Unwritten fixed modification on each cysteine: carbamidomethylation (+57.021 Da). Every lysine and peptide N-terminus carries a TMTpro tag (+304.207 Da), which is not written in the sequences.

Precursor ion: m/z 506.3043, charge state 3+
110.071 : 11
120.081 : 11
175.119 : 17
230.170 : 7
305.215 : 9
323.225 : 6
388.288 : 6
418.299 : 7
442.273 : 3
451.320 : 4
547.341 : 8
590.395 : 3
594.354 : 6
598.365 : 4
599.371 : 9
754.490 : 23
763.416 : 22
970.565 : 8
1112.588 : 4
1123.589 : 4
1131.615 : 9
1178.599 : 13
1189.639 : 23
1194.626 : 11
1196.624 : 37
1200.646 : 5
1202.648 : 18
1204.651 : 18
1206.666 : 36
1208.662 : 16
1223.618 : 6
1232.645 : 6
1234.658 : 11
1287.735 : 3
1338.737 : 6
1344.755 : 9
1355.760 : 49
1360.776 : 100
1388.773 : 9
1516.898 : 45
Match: LETDFKR, leaning, 75% or LETDFRK, doubtful, 20%
Ion assignments, assuming the first: y_1 175.12, y_3 754.49, y_5 970.57, b_1 418.30, b_2 547.34, b_4 763.42, y_2-NH3 590.40, parent 1516.90, Imm-F 120.08, intact tag 305.22

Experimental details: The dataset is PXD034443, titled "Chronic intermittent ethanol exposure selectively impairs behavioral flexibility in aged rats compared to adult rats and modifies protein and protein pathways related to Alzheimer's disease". The sample is from Rattus norvegicus. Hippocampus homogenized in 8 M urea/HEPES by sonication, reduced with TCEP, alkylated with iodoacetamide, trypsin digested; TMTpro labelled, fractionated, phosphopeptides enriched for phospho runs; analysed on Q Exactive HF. The digesting enzyme was trypsin. The instrument was Q Exactive HF.